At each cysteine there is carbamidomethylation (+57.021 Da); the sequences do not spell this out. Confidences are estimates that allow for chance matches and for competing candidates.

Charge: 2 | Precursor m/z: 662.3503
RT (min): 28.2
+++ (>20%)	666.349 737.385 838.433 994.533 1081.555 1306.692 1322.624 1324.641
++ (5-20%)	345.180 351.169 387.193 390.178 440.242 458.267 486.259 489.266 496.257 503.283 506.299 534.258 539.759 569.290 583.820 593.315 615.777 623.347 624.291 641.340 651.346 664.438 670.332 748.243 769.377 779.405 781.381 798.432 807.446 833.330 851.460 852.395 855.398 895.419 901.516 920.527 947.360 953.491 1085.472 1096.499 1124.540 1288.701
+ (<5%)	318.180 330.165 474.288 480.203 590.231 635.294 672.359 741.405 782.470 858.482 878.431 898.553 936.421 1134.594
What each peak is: 330.165 is b3; 345.180 is internal-SGVT; 387.193 is b4; 486.259 is b5; 503.283 is y5; 569.290 is b6-H2O; 666.349 is y6; 737.385 is y7; 838.433 is y8; 994.533 is y10; 1081.555 is y11
Rank 1: ELSGVTAYLADGK
Estimated confidence: 0.99
Mods: none; Elemental formula: C58H94N14O21; Monoisotopic mass: 1322.6718 Da; Mass error: +10.8 ppm; Matched intensity: 41%; Precursor neutral mass: 1322.686 Da; Peptide ends: one end was not made by the enzyme; Residues whose order the peaks leave open: E1-L2, L9-K13

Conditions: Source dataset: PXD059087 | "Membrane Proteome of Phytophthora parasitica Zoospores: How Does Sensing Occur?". The sample under study is from Phytophthora nicotianae. Sample conditions: material: zoospore flagella membrane fraction; time: zoospore stage; medium: V8 liquid medium, then 2% water agar for 7 days, zoospores released in water; extract: membrane-enriched (Mem-PER), SDS-PAGE gel band in-gel tryptic digest. The protease used was trypsin. Analysis was carried out on timsTOF Pro.